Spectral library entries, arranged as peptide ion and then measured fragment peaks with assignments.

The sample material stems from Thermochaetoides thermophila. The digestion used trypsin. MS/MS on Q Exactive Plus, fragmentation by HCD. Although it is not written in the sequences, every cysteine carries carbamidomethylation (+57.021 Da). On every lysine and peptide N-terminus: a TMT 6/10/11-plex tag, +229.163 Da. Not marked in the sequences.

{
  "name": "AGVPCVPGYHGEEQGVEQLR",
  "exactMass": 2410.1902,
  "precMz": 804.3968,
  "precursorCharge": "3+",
  "peak_list": [[110.071, 346, "imm H"], [136.075, 107, "imm Y"], [155.081, 90, "PG internal"], [173.470, 68], [175.119, 157, "y1"], [230.095, 58, "PC-CO internal"], [230.170, 160, "intact tag"], [248.180, 77], [258.090, 73, "PC internal"], [286.191, 51], [290.149, 95], [299.098, 111], [301.206, 65, "b1"], [318.143, 82, "PGY internal"], [357.158, 52, "VPC internal"], [358.228, 107, "b2"], [361.723, 52], [373.118, 92], [376.274, 77], [416.261, 69, "y3"], [427.208, 97], [429.301, 183, "a3"], [456.293, 57], [457.296, 881, "b3"], [528.786, 82], [545.304, 74, "y4"], [618.888, 62], [623.370, 236], [634.324, 109, "b10(2+)"], [641.312, 385, "y11(2+)"], [662.836, 75, "b11(2+)"], [686.384, 134, "a5"], [701.393, 189, "y6"], [714.380, 674, "b5"], [722.438, 57], [727.360, 81, "b12(2+)"], [751.364, 99], [782.475, 101], [782.926, 388], [785.453, 378, "a6"], [790.875, 84, "y14-H2O(2+)"], [791.375, 96, "y14-H2O(2+)+i"], [795.466, 52], [795.916, 265], [798.398, 104, "precursor-H2O(3+)"], [799.881, 555, "y14(2+)"], [806.422, 109], [812.429, 66, "y7-NH3"], [813.448, 691, "b6"], [829.452, 180, "y7"], [884.419, 85, "b15(2+)"], [958.494, 227, "y8"], [967.521, 174, "b8"], [977.954, 85, "y17(2+)"], [1056.569, 107], [1087.537, 159, "y9"], [1102.590, 114, "a9"], [1127.543, 53], [1130.584, 258, "b9"], [1144.557, 999, "y10"], [1207.599, 66], [1281.615, 282, "y11"], [1501.697, 59, "y13"], [1598.753, 264, "y14"]]
}
How sure: fairly high

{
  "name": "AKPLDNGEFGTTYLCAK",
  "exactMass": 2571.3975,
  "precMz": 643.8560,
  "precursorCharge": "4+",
  "peak_list": [[110.071, 28], [120.081, 128, "imm F"], [133.043, 78, "imm C(cam)"], [136.075, 492, "imm Y"], [167.081, 27], [173.468, 65], [185.092, 40], [204.080, 26], [224.102, 41], [230.170, 95, "intact tag"], [237.123, 35], [248.180, 27], [249.158, 28], [288.133, 29], [304.174, 98, "y3(2+)"], [329.735, 28, "b2(2+)"], [360.716, 25, "y4(2+)"], [376.275, 377, "y1"], [434.803, 29, "b4(2+)"], [446.307, 31], [447.312, 558, "y2"], [492.317, 239, "b5(2+)"], [501.322, 59], [548.971, 28], [549.831, 361], [552.299, 70], [558.302, 86], [578.341, 78], [597.322, 54], [606.340, 53], [607.342, 999, "y3"], [623.694, 34], [624.029, 45], [628.865, 66], [633.858, 34, "b8-NH3(2+)"], [658.465, 61, "b2"], [702.400, 65], [716.397, 262], [720.427, 336, "y4"], [744.406, 29], [744.908, 329], [773.422, 66], [781.434, 58], [785.925, 25, "b11-H2O(2+)"], [786.426, 314, "b11-NH3(2+)"], [795.431, 220], [814.941, 111], [822.952, 30], [823.449, 35], [823.943, 120], [827.945, 190], [831.957, 64], [836.449, 59, "b12-H2O(2+)"], [836.950, 612, "b12-NH3(2+)"], [845.955, 325], [883.490, 75, "y5"], [905.475, 30], [913.488, 75], [918.481, 98, "b13-NH3(2+)"], [927.488, 103], [983.628, 48, "b5"], [984.532, 31, "y6"], [1009.512, 29], [1098.655, 25]]
}
How sure: high

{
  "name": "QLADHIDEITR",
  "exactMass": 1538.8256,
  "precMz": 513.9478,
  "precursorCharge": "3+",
  "peak_list": [[110.071, 323, "imm H"], [112.087, 38, "imm R-NH3"], [116.070, 31], [136.075, 105], [158.092, 83, "y1-NH3"], [173.055, 40], [173.470, 44], [175.119, 325, "y1"], [229.129, 58], [230.170, 238, "intact tag"], [248.180, 51], [287.192, 37], [358.228, 52, "b1"], [376.275, 68], [383.723, 128], [389.249, 37, "y3"], [397.720, 168, "b5(2+)"], [415.767, 36], [442.234, 32, "y7(2+)"], [466.240, 153], [471.312, 60, "b2"], [472.779, 38], [473.281, 356], [507.943, 69, "precursor-H2O(3+)"], [508.279, 73, "precursor-H2O(3+)+i"], [511.777, 65, "b7(2+)"], [518.292, 188, "y4"], [534.287, 36], [537.802, 116], [542.350, 48, "b3"], [565.814, 31], [566.312, 240], [595.282, 331], [616.293, 44, "y5-NH3"], [627.325, 37], [633.318, 401, "y5"], [633.847, 253], [643.435, 64], [647.340, 38], [647.844, 318], [655.837, 154], [657.376, 526, "b4"], [669.365, 52], [669.866, 53], [682.846, 50], [683.356, 191, "b10(2+)"], [684.347, 143], [691.355, 206], [691.855, 635], [692.357, 709], [692.860, 796], [693.360, 999], [706.857, 31], [707.356, 33], [710.310, 50], [746.403, 155, "y6"], [776.423, 31, "b5-H2O"], [788.429, 60], [791.437, 67], [794.435, 89, "b5"], [1225.580, 69], [1228.601, 41], [1229.600, 83], [1231.596, 90]]
}
How sure: high